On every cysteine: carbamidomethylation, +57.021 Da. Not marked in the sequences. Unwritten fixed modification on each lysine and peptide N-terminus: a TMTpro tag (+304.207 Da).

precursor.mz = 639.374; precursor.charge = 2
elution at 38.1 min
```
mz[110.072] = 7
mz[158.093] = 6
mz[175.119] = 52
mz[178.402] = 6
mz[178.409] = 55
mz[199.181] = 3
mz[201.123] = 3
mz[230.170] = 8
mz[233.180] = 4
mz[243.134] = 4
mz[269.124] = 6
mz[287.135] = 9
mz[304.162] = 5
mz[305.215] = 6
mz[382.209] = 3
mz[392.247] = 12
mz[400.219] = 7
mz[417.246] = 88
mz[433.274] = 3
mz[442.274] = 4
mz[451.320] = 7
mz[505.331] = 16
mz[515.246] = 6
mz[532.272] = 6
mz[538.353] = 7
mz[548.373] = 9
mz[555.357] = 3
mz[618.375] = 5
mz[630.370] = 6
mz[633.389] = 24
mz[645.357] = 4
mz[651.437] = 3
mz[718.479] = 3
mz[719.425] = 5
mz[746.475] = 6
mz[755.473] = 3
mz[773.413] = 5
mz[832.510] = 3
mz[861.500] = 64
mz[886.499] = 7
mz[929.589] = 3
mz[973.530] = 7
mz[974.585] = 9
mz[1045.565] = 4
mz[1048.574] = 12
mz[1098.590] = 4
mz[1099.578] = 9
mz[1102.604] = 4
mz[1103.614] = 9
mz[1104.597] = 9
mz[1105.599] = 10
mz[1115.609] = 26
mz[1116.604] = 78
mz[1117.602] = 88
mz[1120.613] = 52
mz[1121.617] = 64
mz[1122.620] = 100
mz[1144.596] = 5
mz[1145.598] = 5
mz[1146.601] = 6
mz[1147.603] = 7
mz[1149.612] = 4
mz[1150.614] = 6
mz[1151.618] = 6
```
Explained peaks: 175.119 [y1], 304.162 [y2], 417.246 [y3], 532.272 [y4], 645.357 [y5], 773.413 [y6], 886.499 [y7], 392.247 [b1], 505.331 [b2], 633.389 [b3], 746.475 [b4], 861.500 [b5], 974.585 [b6], 158.093 [y1-NH3], 287.135 [y2-NH3], 400.219 [y3-NH3], 515.246 [y4-NH3], 718.479 [a4], 630.370 [p-H2O++], 305.215 [tag ion]
Leading candidate: SIQLDLER, almost certain
Formula: C49[13C]7H97N13[15N]2O18 | Intensity explained: 34% | Cleavages seen: 7 of 7 | Protein match: Inhibitor of nuclear factor kappa-B kinase subunit alpha (CHUK, O15111) | Measured neutral mass: 1276.733 Da

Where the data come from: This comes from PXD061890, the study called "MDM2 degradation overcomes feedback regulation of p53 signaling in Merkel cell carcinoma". Sample organism: Homo sapiens. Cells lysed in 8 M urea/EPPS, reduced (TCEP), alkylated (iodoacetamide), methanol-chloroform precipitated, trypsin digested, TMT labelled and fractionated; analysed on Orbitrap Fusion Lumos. enzyme=trypsin. The spectra come from Orbitrap Fusion Lumos, and fragmentation was by HCD.